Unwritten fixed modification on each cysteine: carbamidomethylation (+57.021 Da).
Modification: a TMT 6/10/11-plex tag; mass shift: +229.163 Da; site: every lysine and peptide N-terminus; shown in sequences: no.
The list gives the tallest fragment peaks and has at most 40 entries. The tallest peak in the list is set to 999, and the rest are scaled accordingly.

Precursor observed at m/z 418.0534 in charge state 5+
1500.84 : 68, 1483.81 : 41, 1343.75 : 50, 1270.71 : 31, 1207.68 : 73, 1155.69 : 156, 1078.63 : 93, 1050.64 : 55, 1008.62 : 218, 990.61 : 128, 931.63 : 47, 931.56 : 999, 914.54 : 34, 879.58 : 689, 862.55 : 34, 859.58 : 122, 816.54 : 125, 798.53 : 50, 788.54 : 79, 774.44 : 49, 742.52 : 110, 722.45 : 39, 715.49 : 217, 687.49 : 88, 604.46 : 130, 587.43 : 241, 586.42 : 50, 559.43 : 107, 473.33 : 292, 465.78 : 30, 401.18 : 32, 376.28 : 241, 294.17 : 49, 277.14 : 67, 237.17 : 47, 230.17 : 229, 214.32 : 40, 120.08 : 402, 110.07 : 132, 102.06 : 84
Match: KQTDFEHRIPK
Confidence: very high
Modified residues: only the fixed ones
Precursor mass error: +0.1 ppm
Share of listed intensity explained: 89%
Backbone bonds with an ion: 10 of 10
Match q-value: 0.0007
Species: Homo sapiens
Stretches of unproven order: none
Peak labels: 376.28 is y1 +K | 473.33 is y2 +P | 237.17 is y2^2 | 586.42 is y3 +I | 742.52 is y4 +R | 879.58 is y5 +H | 1008.62 is y6 +E | 1155.69 is y7 +F | 1270.71 is y8 +D | 587.43 is b1 +K | 715.49 is b2 +Q | 816.54 is b3 +T | 931.56 is b4 +D | 1078.63 is b5 +F | 1207.68 is b6 +E | 1500.84 is b8 +HR | 862.55 is y5-NH3 | 990.61 is y6-H2O | 798.53 is b3-H2O | 914.54 is b4-NH3 | 1483.81 is b8-NH3 | 559.43 is a1 | 687.49 is a2 | 788.54 is a3 | 1050.64 is a5 | 294.17 is internal HR | 102.06 is imm. E | 110.07 is imm. H | 120.08 is imm. F | 230.17 is cleaved tag

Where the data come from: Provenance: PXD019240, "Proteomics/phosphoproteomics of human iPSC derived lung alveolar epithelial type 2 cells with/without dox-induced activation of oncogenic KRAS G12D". Sample species: Homo sapiens. Recorded for this sample: strain: iPSC line with NKX2-1 GFP and SFTPC tdTomato reporters; material: iPSC-derived alveolar epithelial type 2 cells; genotype: doxycycline-inducible KRAS G12D in AAVS1; extract: whole proteome; tmt mix: doxycycline vs vehicle. Protein digestion was performed with trypsin. Spectra were acquired on Q Exactive HF-X. Fragments with a clear isotope pattern were recalculated as singly charged ions.